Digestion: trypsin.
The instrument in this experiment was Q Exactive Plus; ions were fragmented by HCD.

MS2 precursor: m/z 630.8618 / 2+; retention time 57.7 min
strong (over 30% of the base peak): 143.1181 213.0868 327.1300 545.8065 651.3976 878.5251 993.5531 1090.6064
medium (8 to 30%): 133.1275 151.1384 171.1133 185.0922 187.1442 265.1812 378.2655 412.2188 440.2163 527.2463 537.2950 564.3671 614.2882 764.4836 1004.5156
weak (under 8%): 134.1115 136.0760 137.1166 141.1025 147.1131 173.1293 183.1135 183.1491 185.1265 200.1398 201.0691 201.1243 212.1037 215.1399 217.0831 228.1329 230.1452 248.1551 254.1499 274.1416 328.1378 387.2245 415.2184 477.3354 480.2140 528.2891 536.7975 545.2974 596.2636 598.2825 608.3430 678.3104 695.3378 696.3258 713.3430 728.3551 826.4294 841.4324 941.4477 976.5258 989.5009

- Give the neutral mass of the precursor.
  The m/z less the proton mass (1.00728), all multiplied by 2, is 1259.709 Da.

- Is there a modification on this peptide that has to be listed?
  Yes. Modification(s): a SILAC label on K12.

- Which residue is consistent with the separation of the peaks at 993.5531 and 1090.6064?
  Measured gap 97.0533 versus residue mass 97.0528: a match to proline (P).

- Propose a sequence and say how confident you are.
  GLPDNISSVLNK(+4)
ID confidence: 99%

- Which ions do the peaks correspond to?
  {"y1-H2O": 133.1275, "y1-NH3": 134.1115, "a2": 143.1181, "y1": 151.1384, "b2": 171.1133, "internal-IS-CO": 173.1293, "internal-IS-H2O": 183.1135, "internal-PD-CO": 185.0922, "internal-NI-CO": 200.1398, "internal-IS": 201.1243, "internal-PD": 213.0868, "internal-NI": 228.1329, "y2-NH3": 248.1551, "y2": 265.1812, "internal-SSV": 274.1416, "internal-PDN": 327.1300, "y3": 378.2655, "internal-ISSV": 387.2245, "internal-LPDN": 440.2163, "y4": 477.3354, "b5-NH3": 480.2140, "internal-PDNIS": 527.2463, "y10-H2O(2+)": 536.7975, "y10-NH3(2+)": 537.2950, "y10(2+)": 545.8065, "y5": 564.3671, "y6": 651.3976, "y7": 764.4836, "y8": 878.5251, "y9-NH3": 976.5258, "y9": 993.5531, "y10": 1090.6064}

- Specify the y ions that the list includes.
  y1, y2, y3, y4, y5, y6, y7, y8, y9 and y10.